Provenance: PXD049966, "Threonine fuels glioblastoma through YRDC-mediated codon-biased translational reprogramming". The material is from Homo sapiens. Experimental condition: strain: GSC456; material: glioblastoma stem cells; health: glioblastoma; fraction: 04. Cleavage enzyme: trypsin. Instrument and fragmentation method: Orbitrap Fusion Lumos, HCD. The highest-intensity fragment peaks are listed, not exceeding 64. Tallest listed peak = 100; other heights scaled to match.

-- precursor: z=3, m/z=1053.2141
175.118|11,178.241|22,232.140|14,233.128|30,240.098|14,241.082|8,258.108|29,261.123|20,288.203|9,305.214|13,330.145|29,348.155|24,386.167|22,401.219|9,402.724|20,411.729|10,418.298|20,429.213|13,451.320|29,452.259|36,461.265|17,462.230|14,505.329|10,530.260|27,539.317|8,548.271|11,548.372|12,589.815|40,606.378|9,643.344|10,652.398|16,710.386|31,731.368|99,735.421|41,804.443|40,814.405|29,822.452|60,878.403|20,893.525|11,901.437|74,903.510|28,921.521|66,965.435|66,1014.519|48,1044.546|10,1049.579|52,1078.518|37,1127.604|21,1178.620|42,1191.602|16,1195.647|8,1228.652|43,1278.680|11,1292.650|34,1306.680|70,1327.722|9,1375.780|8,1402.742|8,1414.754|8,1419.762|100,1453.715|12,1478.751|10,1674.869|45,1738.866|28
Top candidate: (tmtpro)-LSTESVQEQLPYSVTLISM(ox)PATTEGR
Confidence: 99%
Modifications: a TMTpro tag on the N-terminus and oxidation on M19 | Error: +0.6 ppm | Share of listed intensity explained: 80% | Protein's organism: Homo sapiens | Precursor neutral mass: 3156.620 Da | Order not shown by the fragments: P11-Y12, S13-V14, P20-T22, T23-E24
Peak assignments: y1 at 175.118, y2 at 232.140, y4 at 462.230, y7 at 731.368, y8 at 878.403, y9 at 965.435, y10 at 1078.518, y11 at 1191.602, y12 at 1292.650, y14 at 1478.751, y16 at 1738.866, b1 at 418.298, b2 at 505.329, b3 at 606.378, b4 at 735.421, b5 at 822.452, b6 at 921.521, b7 at 1049.579, b8 at 1178.620, b9 at 1306.680, b10 at 1419.762, y8-CH4SO at 814.405, y9-CH4SO at 901.437, y10-CH4SO at 1014.519, y11-CH4SO at 1127.604, y12-CH4SO at 1228.652, y13-CH4SO at 1327.722, y14-CH4SO at 1414.754, y16-CH4SO at 1674.869, b5-H2O at 804.443, b6-H2O at 903.510, b10-NH3 at 1402.742, a6 at 893.525, a9 at 1278.680, internal PY-CO at 233.128, internal QE-H2O at 240.098, internal QE at 258.108, internal PY at 261.123, internal PYS-H2O at 330.145, internal PYS at 348.155, internal QEQ at 386.167, internal PYSVT at 548.271, intact tag at 305.214